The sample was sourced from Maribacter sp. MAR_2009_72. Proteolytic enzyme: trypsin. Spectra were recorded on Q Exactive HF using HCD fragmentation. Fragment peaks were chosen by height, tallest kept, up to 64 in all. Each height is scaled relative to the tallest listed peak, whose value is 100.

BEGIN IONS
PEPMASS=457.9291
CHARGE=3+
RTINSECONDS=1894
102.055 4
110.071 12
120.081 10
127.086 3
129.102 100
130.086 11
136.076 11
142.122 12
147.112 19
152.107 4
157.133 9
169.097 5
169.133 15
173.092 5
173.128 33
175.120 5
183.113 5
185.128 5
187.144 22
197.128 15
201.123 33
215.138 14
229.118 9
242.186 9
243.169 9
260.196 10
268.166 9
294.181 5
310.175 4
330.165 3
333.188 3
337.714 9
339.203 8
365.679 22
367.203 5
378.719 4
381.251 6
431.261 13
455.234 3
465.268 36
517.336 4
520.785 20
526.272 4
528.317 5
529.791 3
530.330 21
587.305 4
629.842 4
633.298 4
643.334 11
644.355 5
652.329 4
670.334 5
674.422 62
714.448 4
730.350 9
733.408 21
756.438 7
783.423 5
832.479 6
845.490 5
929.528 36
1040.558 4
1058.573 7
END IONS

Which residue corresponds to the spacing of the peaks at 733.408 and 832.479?
With a residue mass of 99.068, valine (V) matches the gap of 99.071.

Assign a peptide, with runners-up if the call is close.
ITVEPVSEKELK
Estimated probability: 99%

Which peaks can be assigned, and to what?
imm. E at 102.055, y1-H2O+ at 129.102, y1-NH3+ at 130.086, y1+ at 147.112, a2+ at 187.144, b2-H2O+ at 197.128, b2+ at 215.138, y2-H2O+ at 242.186, y2-NH3+ at 243.169, y2+ at 260.196, internal-TVE at 330.165, y6++ at 367.203, y8++ at 465.268, y4+ at 517.336, y9-H2O++ at 520.785, y9++ at 529.791, y11++ at 629.842, y6+ at 733.408, y7+ at 832.479, y8+ at 929.528, y9-H2O+ at 1040.558, y9+ at 1058.573

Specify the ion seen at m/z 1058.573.
At m/z 1058.573: y9+, corresponding to the last 9 residues (EPVSEKELK), charge 1+.

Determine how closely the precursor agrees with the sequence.
Error -0.2 ppm vs. calculated m/z 457.9292.